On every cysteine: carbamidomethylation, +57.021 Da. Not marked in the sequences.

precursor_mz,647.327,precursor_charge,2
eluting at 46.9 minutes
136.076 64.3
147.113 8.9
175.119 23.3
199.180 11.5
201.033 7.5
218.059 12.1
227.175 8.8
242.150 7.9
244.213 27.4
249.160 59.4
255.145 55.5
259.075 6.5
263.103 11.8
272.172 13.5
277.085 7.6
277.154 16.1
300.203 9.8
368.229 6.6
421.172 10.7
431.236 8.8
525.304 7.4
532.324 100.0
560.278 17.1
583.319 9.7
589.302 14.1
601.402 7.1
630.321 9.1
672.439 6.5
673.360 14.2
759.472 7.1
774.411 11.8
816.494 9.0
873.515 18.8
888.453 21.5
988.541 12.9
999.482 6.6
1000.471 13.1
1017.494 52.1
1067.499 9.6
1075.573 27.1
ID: YIENTIENAAR
Estimated probability: 0.99
Mods: none
Theoretical neutral mass: 1292.6361 Da
Bonds covered: 7 of 10
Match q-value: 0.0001
Observed mass: 1292.639 Da
Peak identities: y1 (175.119), y4 (431.236), y5 (560.278), y6 (673.360), y7 (774.411), y8 (888.453), y9 (1017.494), b2 (277.154), y9-H2O (999.482), y9-NH3 (1000.471), a2 (249.160), Y immonium (136.076)
Probable second peptide in the scan: GCSDGGSATVLLR (2+), giving b2 (218.059), y5 (601.402), y6 (672.439), y7 (759.472), y8 (816.494), y9 (873.515), y10 (988.541), y11 (1075.573)

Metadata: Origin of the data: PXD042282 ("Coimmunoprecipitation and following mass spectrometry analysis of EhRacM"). In terms of species, the sample is from Entamoeba histolytica HM-1:IMSS. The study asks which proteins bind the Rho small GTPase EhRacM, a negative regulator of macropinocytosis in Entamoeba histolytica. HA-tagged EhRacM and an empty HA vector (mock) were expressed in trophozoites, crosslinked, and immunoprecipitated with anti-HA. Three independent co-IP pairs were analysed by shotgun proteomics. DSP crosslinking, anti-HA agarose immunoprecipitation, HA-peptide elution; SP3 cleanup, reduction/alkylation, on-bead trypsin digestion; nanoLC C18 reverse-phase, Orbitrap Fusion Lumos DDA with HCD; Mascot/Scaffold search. Sample conditions: strain: HM-1:IMSS; material: trophozoites; genotype: empty vector (pEhEx-HA mock); treatment: DSP crosslinking; medium: BIS medium; extract: anti-HA co-immunoprecipitation eluate. Digestion was done with trypsin. What were the spectra measured on? Orbitrap Fusion Lumos.